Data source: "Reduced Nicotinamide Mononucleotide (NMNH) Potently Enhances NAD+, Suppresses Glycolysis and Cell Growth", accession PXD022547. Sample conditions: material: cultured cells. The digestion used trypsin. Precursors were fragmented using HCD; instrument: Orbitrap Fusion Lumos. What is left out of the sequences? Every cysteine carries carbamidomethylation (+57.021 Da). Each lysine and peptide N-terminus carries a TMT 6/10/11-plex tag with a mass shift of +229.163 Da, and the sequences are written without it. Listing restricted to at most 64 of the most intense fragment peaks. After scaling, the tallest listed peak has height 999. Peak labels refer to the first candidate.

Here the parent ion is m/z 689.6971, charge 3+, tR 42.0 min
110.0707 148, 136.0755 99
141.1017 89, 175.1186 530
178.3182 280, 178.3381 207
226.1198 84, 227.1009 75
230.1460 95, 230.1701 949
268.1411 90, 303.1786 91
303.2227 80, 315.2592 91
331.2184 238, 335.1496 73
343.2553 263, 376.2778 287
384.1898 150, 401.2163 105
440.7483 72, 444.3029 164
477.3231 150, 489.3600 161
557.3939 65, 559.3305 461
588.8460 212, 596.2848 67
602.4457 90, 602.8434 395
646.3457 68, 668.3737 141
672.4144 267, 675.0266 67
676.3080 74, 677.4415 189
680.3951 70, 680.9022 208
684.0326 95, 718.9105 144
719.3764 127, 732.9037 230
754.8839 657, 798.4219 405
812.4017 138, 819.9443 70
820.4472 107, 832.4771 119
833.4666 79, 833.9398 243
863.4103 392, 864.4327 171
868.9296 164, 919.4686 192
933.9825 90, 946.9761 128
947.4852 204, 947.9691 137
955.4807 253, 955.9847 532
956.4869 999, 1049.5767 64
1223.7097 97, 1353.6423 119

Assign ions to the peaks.
175.12 -> y1 +R; 401.22 -> y3 +PE; 863.41 -> y7; 754.88 -> y11++; 812.40 -> y12++ +D; 331.22 -> b1 +T; 444.30 -> b2 +I; 559.33 -> b3 +D; 602.84 -> b7++; 732.90 -> b9++ +PY; 798.42 -> b10++ +M; 833.94 -> b11++ +A; 384.19 -> y3-NH3; 303.22 -> a1; 136.08 -> Imm-Y; 230.17 -> cleaved tag

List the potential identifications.
#1 TIDAGCKPYMAPER (confidence 99%)